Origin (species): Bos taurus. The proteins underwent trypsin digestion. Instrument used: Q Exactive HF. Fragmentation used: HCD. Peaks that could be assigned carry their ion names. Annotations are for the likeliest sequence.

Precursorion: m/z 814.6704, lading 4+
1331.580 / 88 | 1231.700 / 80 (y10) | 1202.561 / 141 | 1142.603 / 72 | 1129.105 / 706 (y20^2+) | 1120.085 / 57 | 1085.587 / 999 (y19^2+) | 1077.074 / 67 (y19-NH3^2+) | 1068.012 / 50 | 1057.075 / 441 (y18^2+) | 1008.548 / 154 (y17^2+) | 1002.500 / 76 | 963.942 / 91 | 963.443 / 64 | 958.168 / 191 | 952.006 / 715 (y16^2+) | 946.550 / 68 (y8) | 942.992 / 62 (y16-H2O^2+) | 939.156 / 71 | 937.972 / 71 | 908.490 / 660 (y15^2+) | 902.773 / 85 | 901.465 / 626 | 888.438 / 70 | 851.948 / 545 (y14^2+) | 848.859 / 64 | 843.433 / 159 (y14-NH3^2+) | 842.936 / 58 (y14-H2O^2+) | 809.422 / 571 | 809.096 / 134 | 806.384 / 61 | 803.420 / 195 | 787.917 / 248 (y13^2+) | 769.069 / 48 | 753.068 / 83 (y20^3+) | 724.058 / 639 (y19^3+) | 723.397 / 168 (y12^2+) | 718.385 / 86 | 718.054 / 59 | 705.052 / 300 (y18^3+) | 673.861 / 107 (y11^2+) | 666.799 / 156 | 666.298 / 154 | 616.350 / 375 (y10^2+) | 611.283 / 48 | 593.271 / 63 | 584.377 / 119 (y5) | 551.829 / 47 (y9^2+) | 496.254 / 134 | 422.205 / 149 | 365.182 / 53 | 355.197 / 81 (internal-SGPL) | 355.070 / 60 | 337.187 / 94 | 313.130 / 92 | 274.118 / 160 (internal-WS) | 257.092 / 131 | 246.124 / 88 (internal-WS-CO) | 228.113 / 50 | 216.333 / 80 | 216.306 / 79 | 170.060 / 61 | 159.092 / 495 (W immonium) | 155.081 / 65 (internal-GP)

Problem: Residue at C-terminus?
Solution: K, that is, lysine.

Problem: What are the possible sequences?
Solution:
* (ac)-MPVDLSKWSGPLSLQEVDERPQHPLQVK, 90%

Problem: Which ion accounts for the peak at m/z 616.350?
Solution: The peak at m/z 616.350 belongs to y10^2+, i.e. the last 10 residues (ERPQHPLQVK), charge 2+.

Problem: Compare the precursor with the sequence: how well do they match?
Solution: The m/z calculates to 814.6762, so the error is -7.1 ppm.

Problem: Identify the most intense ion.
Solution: The peak at m/z 1085.587 is assigned to y19^2+, which represents the last 19 residues (GPLSLQEVDERPQHPLQVK), charge 2+.

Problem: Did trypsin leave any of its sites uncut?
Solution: The peptide has 1, after K7.